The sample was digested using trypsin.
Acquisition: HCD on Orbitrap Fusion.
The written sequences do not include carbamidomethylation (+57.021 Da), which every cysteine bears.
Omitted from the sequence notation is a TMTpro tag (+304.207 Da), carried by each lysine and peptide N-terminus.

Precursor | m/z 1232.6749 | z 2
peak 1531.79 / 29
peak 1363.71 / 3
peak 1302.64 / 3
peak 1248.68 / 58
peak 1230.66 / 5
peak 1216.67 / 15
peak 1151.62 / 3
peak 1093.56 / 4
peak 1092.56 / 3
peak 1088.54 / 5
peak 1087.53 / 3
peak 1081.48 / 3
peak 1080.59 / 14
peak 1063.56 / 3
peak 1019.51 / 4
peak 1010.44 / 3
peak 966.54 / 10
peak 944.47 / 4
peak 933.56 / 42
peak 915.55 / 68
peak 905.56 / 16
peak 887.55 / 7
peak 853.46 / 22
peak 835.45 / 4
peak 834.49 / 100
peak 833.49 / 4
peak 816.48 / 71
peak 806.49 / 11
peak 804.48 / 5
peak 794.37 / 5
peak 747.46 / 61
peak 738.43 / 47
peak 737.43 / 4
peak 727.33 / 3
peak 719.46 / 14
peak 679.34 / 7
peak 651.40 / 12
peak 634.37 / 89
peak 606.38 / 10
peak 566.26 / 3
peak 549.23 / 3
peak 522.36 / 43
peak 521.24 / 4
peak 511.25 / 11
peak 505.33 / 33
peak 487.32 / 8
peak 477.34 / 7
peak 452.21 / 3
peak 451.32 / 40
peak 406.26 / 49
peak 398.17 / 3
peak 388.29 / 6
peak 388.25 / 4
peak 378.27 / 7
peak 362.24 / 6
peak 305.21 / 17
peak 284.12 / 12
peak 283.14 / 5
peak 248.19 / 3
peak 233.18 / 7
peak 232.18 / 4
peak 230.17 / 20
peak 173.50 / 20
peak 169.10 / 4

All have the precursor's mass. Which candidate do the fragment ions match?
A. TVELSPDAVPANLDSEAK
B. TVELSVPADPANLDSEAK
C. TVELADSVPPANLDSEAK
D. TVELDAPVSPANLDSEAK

B, TVELSVPADPANLDSEAK. The matched b and y ions number 15 for A, 18 for B, 14 for C and 14 for D.

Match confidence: firm
Peak identities: {"834.49": "b5+", "634.37": "b3+", "816.48": "b5-H2O+", "915.55": "b6-H2O+", "747.46": "b4+", "1248.68": "y9+", "406.26": "b1+", "738.43": "y4+", "522.36": "y2+", "933.56": "b6+", "451.32": "y1+", "505.33": "b2+", "1531.79": "y12+", "853.46": "y5+", "305.21": "cleaved tag", "905.56": "a6+", "1216.67": "b9+", "1080.59": "y7+", "719.46": "a4+", "651.40": "y3+", "284.12": "int(PAD)", "511.25": "int(PANLD)", "806.49": "a5+", "606.38": "a3+", "966.54": "y6+", "487.32": "b2-H2O+", "378.27": "a1+", "477.34": "a2+", "283.14": "int(PAN)", "1230.66": "y9-H2O+", "835.45": "y5-H2O+", "169.10": "int(PA)", "1151.62": "y8+", "398.17": "int(DPAN)", "452.21": "int(PADPA)", "566.26": "int(PADPAN)", "1363.71": "y10+", "1063.56": "y7-NH3+"}